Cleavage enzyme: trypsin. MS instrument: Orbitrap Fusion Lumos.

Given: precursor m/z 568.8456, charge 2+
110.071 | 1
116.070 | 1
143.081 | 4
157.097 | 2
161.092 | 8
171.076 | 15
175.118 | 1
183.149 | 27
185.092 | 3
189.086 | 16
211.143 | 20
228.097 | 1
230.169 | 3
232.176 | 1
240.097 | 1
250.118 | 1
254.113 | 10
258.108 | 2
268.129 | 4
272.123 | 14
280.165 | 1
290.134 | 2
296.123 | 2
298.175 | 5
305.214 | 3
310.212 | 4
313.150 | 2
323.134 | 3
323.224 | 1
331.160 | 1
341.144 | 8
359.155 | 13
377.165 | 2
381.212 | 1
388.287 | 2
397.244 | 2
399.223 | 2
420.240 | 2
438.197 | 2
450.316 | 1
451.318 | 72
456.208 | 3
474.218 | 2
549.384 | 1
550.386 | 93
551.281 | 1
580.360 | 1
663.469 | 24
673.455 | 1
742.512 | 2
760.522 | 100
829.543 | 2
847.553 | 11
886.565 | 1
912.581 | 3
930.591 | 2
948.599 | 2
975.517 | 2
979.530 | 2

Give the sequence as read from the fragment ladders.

With a charge of 2+, the precursor at m/z 568.8456 amounts to 1135.677 Da as a neutral molecule.

For the y series, read from the C-terminus and start from water plus a proton (19.018):
y1 451.318: +432.300 = K(+304.21)
y2 550.386: +99.068 = V
y3 663.469: +113.083 = L/I
y4 760.522: +97.053 = P
y5 847.553: +87.031 = S
y6 948.599: +101.046 = T
MH+ exceeds the last y ion by 188.08, corresponding to a gap that fits S + T (order open)

Start at 1.007 (a proton) and follow the b series from the N-terminus:
b2 189.086: +188.079 = a gap that fits G + M, or S + T (order open)
b3 290.134: +101.048 = T
b4 377.165: +87.031 = S
b5 474.218: +97.053 = P
The gap from the last b ion to the whole peptide (MH+, less water) is 644.46, which corresponds to residues left unassigned

These singly charged ions give only part of the sequence: [gap 188.079]TSPLVK[TMTpro]. Mass does not tell L from I, so L stands for either.

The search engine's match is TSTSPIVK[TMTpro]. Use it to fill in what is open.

188.079 Da is TS, whose residues add up to 188.080.
Calculated mass 1135.677 Da; observed 1135.677 Da.

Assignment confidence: very strong
Labelled peaks:
mz,ion
760.52,y4
550.39,y2
451.32,y1
183.15,internal PI-CO
663.47,y3
211.14,internal PI
189.09,b2
171.08,b2-H2O
272.12,b3-H2O
359.16,b4-H2O
847.55,y5
161.09,a2
298.18,internal SPI
310.21,internal PIV
185.09,internal SP
305.21,tag ion
456.21,b5-H2O
930.59,y6-H2O
157.10,internal SP-CO
377.17,b4
948.60,y6
829.54,y5-H2O
399.22,internal TSPI
290.13,b3
742.51,y4-H2O
474.22,b5
397.24,internal SPIV
280.17,internal SPI-H2O